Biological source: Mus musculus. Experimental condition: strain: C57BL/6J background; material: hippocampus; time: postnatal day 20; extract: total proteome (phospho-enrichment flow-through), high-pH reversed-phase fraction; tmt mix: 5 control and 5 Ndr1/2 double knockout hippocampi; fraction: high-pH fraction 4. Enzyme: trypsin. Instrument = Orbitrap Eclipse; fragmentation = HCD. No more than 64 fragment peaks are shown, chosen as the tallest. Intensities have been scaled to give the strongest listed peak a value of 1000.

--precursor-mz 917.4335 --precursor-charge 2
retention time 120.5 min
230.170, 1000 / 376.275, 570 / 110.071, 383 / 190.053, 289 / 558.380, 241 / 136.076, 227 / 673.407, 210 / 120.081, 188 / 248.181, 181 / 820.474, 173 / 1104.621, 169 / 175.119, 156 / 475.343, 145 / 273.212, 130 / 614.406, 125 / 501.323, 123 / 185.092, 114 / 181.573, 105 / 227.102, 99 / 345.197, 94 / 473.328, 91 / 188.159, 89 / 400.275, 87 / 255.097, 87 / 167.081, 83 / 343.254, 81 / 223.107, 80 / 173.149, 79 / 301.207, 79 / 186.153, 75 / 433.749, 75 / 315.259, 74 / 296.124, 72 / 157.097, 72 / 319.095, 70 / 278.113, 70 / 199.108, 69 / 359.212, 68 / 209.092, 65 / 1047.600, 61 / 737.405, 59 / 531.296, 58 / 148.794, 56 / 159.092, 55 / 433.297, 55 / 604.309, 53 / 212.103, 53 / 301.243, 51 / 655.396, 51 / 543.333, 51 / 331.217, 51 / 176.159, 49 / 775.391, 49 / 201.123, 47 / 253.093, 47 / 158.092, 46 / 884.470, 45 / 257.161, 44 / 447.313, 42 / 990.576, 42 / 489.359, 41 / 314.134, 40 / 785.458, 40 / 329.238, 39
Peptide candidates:
- (+42.01)-M(+15.99)EPSYGGGLFDM(+15.99)VK(+229.16) (0.90)
Calculated monoisotopic mass: 1832.8528 Da
Precursor error: -0.2 ppm
Neutral mass: 1832.852 Da
Residues the ladder does not order: P3-L9, D11-M12
Matched peaks: 120.08 imm(F) | 136.08 imm(Y) | 190.05 b1 | 230.17 intact tag | 255.10 b2-CH4SO | 278.11 int YGG | 296.12 int EPS-H2O | 314.13 int EPS | 319.10 b2 | 376.28 y1 | 475.34 y2 | 558.38 y3-CH4SO | 673.41 y4-CH4SO | 737.41 y4 | 820.47 y5-CH4SO | 884.47 y5 | 990.58 y7-CH4SO | 1047.60 y8-CH4SO | 1104.62 y9-CH4SO